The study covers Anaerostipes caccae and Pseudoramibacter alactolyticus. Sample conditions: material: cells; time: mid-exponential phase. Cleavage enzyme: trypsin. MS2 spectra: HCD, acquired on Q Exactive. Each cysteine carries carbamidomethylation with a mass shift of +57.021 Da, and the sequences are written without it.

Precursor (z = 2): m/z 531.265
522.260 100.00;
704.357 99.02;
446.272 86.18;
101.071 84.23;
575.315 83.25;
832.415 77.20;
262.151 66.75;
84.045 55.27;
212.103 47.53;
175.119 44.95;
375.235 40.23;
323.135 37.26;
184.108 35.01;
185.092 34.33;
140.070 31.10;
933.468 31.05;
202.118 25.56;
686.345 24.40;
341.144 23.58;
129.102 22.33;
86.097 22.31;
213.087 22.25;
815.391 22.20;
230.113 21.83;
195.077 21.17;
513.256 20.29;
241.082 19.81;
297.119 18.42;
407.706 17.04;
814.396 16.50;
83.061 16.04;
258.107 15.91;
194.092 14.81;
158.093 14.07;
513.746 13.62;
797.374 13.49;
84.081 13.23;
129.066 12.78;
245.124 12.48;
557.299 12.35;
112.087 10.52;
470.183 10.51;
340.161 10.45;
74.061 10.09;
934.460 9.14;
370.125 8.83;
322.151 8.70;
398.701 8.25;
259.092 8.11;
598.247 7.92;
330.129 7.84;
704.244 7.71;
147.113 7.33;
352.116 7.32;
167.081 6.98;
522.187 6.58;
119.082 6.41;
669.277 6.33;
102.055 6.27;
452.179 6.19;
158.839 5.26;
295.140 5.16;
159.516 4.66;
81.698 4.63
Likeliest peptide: QTQEEAISR (almost certain)
Modified residues: none; Backbone bonds with an ion: 8 of 8; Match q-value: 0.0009; Protein's organism: Pseudoramibacter alactolyticus; Measured neutral mass: 1060.515 Da; Order not fixed by the main ion series: none
Assigned peaks:
522.260 100.00 = precursor-H2O 2+;
704.357 99.02 = y6;
446.272 86.18 = y4;
101.071 84.23 = a1;
575.315 83.25 = y5;
832.415 77.20 = y7;
262.151 66.75 = y2;
84.045 55.27 = immonium E-H2O;
212.103 47.53 = b2-H2O;
175.119 44.95 = y1;
375.235 40.23 = y3;
323.135 37.26 = unassigned;
184.108 35.01 = unassigned;
185.092 34.33 = unassigned;
140.070 31.10 = unassigned;
933.468 31.05 = y8;
202.118 25.56 = a2;
686.345 24.40 = y6-H2O;
341.144 23.58 = b3-NH3;
129.102 22.33 = unassigned;
86.097 22.31 = immonium L/I;
213.087 22.25 = b2-NH3;
815.391 22.20 = y7-NH3;
230.113 21.83 = b2;
195.077 21.17 = unassigned;
513.256 20.29 = unassigned;
241.082 19.81 = internal EE-H2O;
297.119 18.42 = unassigned;
407.706 17.04 = y7-H2O 2+;
814.396 16.50 = unassigned;
83.061 16.04 = unassigned;
258.107 15.91 = internal QE;
194.092 14.81 = unassigned;
158.093 14.07 = y1-NH3;
513.746 13.62 = unassigned;
797.374 13.49 = unassigned;
84.081 13.23 = unassigned;
129.066 12.78 = unassigned;
245.124 12.48 = y2-NH3;
557.299 12.35 = y5-H2O;
112.087 10.52 = immonium R-NH3;
470.183 10.51 = b4-NH3;
340.161 10.45 = b3-H2O;
74.061 10.09 = immonium T;
934.460 9.14 = unassigned;
370.125 8.83 = unassigned;
322.151 8.70 = unassigned;
398.701 8.25 = unassigned;
259.092 8.11 = internal EE;
598.247 7.92 = b5-H2O;
330.129 7.84 = internal EEA;
704.244 7.71 = unassigned;
147.113 7.33 = unassigned;
352.116 7.32 = unassigned;
167.081 6.98 = unassigned;
522.187 6.58 = unassigned;
119.082 6.41 = unassigned;
669.277 6.33 = b6-H2O;
102.055 6.27 = immonium E;
452.179 6.19 = unassigned;
158.839 5.26 = unassigned;
295.140 5.16 = unassigned;
159.516 4.66 = unassigned;
81.698 4.63 = unassigned